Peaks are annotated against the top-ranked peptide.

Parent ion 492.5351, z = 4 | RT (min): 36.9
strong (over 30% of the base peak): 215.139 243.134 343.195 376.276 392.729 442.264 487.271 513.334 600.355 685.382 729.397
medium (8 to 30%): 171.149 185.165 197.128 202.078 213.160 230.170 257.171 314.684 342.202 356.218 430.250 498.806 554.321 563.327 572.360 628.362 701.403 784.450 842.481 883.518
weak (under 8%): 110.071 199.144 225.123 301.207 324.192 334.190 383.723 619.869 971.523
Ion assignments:
y1 +K[TMT6plex]	376.276
y2 +H	513.334
y2^2	257.171
y3 +D	628.362
y3^2	314.684
y4 +G	685.382
y4^2	343.195
y5 +V	784.450
y5^2	392.729
y6 +V	883.518
y6^2	442.264
y7^2 +I	498.806
y8^2 +E	563.327
y9^2 +I	619.869
b1 +[TMT6plex]-A	301.207
b2 +E	430.250
b3 +G	487.271
b4 +L	600.355
b5 +E	729.397
b6 +I	842.481
b7 +E	971.523
y4-H2O^2	334.190
y5-H2O^2	383.723
y8-H2O^2	554.321
a4	572.360
a5	701.403
internal VV-CO	171.149
internal IV-CO	185.165
internal VV	199.144
internal IV	213.160
internal LE-CO	215.139
internal LE-H2O	225.123
internal LE	243.134
internal EIV-H2O	324.192
internal EIV	342.202
internal LEI	356.218
imm(H)	110.071
whole tag	230.170
Best candidate: [TMT6plex]-AEGLEIEIVVGDHK[TMT6plex]
Conf.: 99%
Other possibilities: none in contention
Mods: a TMT 6/10/11-plex tag on the N-terminus and a TMT 6/10/11-plex tag on K14
Error: -1.4 ppm
Backbone bonds with an ion: 13 of 13
Neutral mass: 1966.111 Da

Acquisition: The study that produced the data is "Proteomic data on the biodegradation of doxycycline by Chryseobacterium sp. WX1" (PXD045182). The sample analysed here came from Chryseobacterium sp. P567. Sample details: strain: WX1; material: cells; time: 24 h; medium: doxycycline degradation medium. The protease here was trypsin. Fragmentation: HCD; instrument: Orbitrap Exploris 480.